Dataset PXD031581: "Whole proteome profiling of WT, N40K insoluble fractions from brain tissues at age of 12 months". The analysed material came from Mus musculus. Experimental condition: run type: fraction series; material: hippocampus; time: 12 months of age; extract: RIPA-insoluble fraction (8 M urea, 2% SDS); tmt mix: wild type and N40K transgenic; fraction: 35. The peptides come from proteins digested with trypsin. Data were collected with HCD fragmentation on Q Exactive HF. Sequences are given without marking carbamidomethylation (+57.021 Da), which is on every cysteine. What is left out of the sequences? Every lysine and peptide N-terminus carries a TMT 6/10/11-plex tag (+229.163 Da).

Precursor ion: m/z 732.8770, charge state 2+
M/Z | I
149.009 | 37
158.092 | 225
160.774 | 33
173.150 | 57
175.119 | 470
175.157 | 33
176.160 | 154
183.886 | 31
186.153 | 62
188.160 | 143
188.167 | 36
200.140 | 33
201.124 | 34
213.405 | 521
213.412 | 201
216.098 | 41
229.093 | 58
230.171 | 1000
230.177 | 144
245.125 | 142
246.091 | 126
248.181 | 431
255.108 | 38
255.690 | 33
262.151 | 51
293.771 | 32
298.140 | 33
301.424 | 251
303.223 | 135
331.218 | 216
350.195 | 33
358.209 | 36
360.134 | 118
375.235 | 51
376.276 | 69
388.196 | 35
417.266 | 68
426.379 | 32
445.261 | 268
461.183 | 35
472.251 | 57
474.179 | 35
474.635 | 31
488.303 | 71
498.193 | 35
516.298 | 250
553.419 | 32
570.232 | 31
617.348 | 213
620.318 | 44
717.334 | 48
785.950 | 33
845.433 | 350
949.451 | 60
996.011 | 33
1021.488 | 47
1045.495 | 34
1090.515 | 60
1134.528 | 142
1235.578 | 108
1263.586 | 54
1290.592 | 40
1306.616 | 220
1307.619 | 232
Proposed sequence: TNATNNMNLSR
Confidence: 99%
PTMs: only the fixed ones | Theoretical neutral mass: 1463.7354 Da | Error: +2.8 ppm | Matched intensity: 53% | Protein: E3 ubiquitin-protein ligase HECTD1 (Hectd1, Q69ZR2) | Location: 1563-1573 | Taxon: Mus musculus | Precursor neutral mass: 1463.739 Da | Residues the ladder does not order: M7-N8
Ion assignments:
  158.09 y1-NH3
  175.12 y1
  230.17 whole tag
  245.13 y2-NH3
  262.15 y2
  303.22 a1
  331.22 b1
  358.21 y3-NH3
  360.13 int. NNM
  375.24 y3
  417.27 a2
  445.26 b2
  461.18 int. TNNM
  472.25 y4-NH3
  474.18 int. NNMN
  488.30 a3
  516.30 b3
  617.35 b4
  620.32 y5
  717.33 y6-NH3
  845.43 b6
  949.45 y8
  1090.52 b8
  1134.53 y10